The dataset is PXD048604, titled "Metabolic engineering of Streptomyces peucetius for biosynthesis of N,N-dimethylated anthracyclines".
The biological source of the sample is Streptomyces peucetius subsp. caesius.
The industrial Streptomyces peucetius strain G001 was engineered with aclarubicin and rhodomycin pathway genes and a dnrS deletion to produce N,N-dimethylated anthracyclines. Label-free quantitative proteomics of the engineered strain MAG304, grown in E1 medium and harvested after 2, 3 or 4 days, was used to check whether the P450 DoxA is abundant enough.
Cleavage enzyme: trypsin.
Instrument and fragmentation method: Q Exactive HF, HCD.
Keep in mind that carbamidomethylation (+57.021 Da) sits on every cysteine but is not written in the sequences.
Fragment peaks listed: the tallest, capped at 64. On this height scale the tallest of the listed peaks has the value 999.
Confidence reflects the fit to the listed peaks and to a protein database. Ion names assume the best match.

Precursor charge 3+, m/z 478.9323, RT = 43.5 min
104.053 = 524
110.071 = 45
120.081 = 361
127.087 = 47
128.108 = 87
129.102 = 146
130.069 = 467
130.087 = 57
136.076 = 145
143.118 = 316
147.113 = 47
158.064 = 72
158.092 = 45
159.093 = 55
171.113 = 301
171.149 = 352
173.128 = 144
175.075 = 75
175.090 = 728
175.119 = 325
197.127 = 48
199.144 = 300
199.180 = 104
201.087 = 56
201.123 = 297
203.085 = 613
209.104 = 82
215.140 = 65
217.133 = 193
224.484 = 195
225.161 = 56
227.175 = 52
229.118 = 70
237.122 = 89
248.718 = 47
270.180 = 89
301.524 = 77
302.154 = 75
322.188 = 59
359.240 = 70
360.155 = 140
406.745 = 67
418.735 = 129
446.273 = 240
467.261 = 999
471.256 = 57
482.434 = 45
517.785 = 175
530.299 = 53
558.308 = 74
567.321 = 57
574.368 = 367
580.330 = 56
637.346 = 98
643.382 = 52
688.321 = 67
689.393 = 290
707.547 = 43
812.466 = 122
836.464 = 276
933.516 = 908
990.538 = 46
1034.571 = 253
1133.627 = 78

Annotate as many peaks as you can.
  175.119 y1
  359.240 y3
  446.273 y4
  574.368 y5
  689.393 y6
  836.464 y7
  418.735 y7++
  933.516 y8
  467.261 y8++
  1034.571 y9
  517.785 y9++
  1133.627 y10
  567.321 y10++
  203.085 b2
  302.154 b3
  158.092 y1-NH3
  175.090 a2
  143.118 internal AV-CO
  171.113 internal AV
  171.149 internal VV-CO
  173.128 internal VT-CO
  199.144 internal VV
  201.123 internal VT
  270.180 internal AVV
  360.155 internal PFD
  104.053 M immonium
  120.081 F immonium

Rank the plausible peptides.
MAVVTPFDKSALR (confidence 0.99)

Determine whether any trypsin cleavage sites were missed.
1 (after K9).

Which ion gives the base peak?
The ion at m/z 467.261 is y8++, corresponding to the last 8 residues (PFDKSALR), charge 2+.

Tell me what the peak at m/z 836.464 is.
Ion y7 is the peak at m/z 836.464: the last 7 residues (FDKSALR), charge 1+.

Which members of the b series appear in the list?
b2 and b3.